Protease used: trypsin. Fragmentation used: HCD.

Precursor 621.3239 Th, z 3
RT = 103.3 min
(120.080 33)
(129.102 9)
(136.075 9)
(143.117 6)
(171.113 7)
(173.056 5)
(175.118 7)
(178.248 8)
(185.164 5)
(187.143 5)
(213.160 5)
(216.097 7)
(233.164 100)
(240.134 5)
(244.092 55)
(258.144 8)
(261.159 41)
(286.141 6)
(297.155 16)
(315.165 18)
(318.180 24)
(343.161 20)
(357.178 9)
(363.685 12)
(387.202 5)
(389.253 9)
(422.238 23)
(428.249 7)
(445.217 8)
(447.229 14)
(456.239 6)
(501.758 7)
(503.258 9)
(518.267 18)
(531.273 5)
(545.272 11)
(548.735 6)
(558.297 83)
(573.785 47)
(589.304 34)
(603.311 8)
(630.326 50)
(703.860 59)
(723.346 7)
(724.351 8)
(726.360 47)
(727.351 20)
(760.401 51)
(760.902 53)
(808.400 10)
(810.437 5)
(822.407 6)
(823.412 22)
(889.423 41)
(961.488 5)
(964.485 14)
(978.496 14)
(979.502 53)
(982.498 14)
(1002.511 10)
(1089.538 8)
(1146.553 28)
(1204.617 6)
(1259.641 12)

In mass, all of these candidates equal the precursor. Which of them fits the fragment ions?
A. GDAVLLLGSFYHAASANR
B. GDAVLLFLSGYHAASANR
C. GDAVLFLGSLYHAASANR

Answer: C
The number of matched b and y ions is 14 for A, 16 for B and 23 for C.

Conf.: 99%
Fragment matches: imm. F (120.08), imm. Y (136.08), internal-AV-CO (143.12), internal-AV (171.11), b2 (173.06), y1 (175.12), internal-VL-CO (185.16), internal-VL (213.16), a3 (216.10), internal-LF-CO (233.16), internal-LGS-H2O (240.13), b3 (244.09), internal-LGS (258.14), internal-LF (261.16), a4 (315.17), internal-FLG (318.18), b4 (343.16), y7^2+ (363.69), a5 (428.25), y8^2+ (445.22), y4 (447.23), b5 (456.24), y9^2+ (501.76), y5 (518.27), y10^2+ (545.27), y11^2+ (573.79), y6 (589.30), b6 (603.31), y12^2+ (630.33), y13^2+ (703.86), y7 (726.36), y14^2+ (760.40), y14^2+ 13C (760.90), y8 (889.42), y9 (1002.51), y10 (1089.54), y11 (1146.55), y12 (1259.64)